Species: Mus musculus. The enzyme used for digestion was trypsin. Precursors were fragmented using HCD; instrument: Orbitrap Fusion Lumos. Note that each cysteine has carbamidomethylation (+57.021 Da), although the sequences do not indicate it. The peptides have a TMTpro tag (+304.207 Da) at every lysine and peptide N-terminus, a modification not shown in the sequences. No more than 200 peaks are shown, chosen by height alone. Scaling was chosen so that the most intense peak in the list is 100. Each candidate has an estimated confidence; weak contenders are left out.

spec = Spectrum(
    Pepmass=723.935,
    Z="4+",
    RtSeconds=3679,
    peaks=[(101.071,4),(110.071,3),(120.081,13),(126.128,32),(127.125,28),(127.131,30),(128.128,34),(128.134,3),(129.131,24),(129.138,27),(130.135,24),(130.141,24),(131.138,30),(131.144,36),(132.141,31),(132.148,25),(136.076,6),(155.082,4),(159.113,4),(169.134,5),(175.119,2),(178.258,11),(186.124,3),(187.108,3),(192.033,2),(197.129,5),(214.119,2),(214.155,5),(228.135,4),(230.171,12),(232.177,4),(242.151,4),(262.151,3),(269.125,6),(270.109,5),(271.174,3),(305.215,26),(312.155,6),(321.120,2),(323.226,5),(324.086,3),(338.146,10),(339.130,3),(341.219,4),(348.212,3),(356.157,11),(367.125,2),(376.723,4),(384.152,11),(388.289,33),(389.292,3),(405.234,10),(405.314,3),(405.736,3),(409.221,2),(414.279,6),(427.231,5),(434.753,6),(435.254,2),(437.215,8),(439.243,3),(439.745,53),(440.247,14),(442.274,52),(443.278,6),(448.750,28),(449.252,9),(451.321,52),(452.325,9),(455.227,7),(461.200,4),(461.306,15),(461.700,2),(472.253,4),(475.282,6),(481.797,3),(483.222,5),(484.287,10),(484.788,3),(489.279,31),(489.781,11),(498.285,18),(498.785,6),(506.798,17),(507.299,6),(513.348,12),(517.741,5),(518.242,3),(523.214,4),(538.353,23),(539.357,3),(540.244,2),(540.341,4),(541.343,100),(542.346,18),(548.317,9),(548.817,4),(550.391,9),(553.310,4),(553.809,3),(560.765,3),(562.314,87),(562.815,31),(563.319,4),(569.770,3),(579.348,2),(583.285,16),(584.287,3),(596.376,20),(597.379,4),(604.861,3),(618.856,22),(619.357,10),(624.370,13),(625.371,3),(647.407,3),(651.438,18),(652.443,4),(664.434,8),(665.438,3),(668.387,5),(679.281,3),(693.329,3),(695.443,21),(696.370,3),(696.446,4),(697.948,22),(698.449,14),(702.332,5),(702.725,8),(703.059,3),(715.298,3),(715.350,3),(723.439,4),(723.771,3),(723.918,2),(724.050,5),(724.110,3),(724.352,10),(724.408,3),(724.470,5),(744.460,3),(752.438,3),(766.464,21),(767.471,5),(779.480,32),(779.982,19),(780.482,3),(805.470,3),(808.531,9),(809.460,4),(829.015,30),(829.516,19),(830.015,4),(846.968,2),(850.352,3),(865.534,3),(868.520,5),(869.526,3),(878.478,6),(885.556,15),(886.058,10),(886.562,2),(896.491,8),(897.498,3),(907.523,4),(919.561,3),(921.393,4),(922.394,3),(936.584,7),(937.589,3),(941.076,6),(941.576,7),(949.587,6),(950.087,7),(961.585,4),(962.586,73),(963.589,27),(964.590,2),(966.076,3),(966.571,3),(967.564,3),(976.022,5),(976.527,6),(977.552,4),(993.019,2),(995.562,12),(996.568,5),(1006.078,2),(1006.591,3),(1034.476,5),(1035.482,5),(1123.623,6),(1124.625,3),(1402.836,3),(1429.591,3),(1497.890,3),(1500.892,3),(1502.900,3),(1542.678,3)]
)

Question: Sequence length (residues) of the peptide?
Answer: 19 amino acid residues.

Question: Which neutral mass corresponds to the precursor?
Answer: Using (m/z − 1.00728) × 4, the mass is 2891.711 Da.

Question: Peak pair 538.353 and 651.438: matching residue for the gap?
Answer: The spacing comes out at 113.085. That corresponds to leucine or isoleucine (L/I), residue mass 113.084.

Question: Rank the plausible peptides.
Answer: HVPGGGSVQIVYKPVDLSK
Chance of being right: 99%

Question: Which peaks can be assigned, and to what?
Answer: 541.343 b2, 562.314 b9 2+, 962.586 y6, 439.745 b7-H2O 2+, 442.274 b1, 451.321 y1, 131.144 reporter ion, 128.128 reporter ion, 779.480 y8 2+, 126.128 reporter ion, 132.141 reporter ion, 562.815 b9 2+ iso1, 489.279 b8-H2O 2+, 829.015 y9 2+, 127.131 reporter ion, 131.138 reporter ion, 448.750 b7 2+, 127.125 reporter ion, 963.589 y6 iso1, 129.138 reporter ion, 305.215 tag ion, 132.148 reporter ion, 129.131 reporter ion, 130.141 reporter ion, 130.135 reporter ion, 538.353 y2, 697.948 y7 2+, 618.856 b10 2+, 695.443 int VYK, 766.464 y4, 596.376 int YK, 779.982 y8 2+ iso1, 829.516 y9 2+ iso1, 651.438 y3, 498.285 b8 2+, 542.346 b2 iso1, 885.556 y10 2+, 440.247 b7-H2O 2+ iso1, 698.449 y7 2+ iso1, 995.562 b8, 513.348 a2, 489.781 b8-H2O 2+ iso1, 356.157 int PGGGS, 405.234 b6 2+, 886.058 y10 2+ iso1, 619.357 b10 2+ iso1, 449.252 b7 2+ iso1, 452.325 y1 iso1, 808.531 int IVYK, 896.491 b7, 950.087 y11 2+ iso1, 941.576 y11-NH3 2+ iso1, 455.227 int PGGGSV, 941.076 y11-NH3 2+, 949.587 y11 2+, 878.478 b7-H2O, 312.155 int PVD, 136.076 Imm-Y, 414.279 a1, 1123.623 b9, 498.785 b8 2+ iso1, 269.125 int PGGG, 443.278 b1 iso1, 996.568 b8 iso1, 169.134 int VP-CO, 197.129 int VP, 767.471 y4 iso1, 668.387 b11 2+, 214.155 int QI-CO, 228.135 int VQ, 101.071 Imm-Q, 809.460 b6, 597.379 int YK iso1, 341.219 int VQI, 376.723 b5 2+, 977.552 b8-H2O, 652.443 y3 iso1, 242.151 int QI, 563.319 b9 2+ iso2, 830.015 y9 2+ iso2, 553.310 b9-H2O 2+, 696.446 int VYK iso1, 155.082 int PG, 159.113 int SV-CO, 348.212 b4 2+, 481.797 y6 2+, 128.134 reporter ion, 110.071 Imm-H, 539.357 y2 iso1, 271.174 b2 2+, 187.108 int SV, 865.534 y5, 966.076 b13 2+, 780.482 y8 2+ iso2, 967.564 a8, 553.809 b9-H2O 2+ iso1, 1124.625 b9 iso1, 744.460 int KPVD, 752.438 b5, 966.571 b13 2+ iso1, 405.736 b6 2+ iso1, 897.498 b7 iso1, 964.590 y6 iso2, 1006.078 b14-NH3 2+, 886.562 y10 2+ iso2

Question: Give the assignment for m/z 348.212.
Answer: Identity of m/z 348.212: b4 2+ - the first 4 residues (HVPG), charge 2+.

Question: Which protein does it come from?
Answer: Microtubule-associated protein tau (Mapt, P10637), residues 591 to 609.

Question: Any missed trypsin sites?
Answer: Missed cleavages: none.

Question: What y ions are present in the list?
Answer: y1, y2, y3, y4, y5, y6, y7, y8, y9, y10 and y11.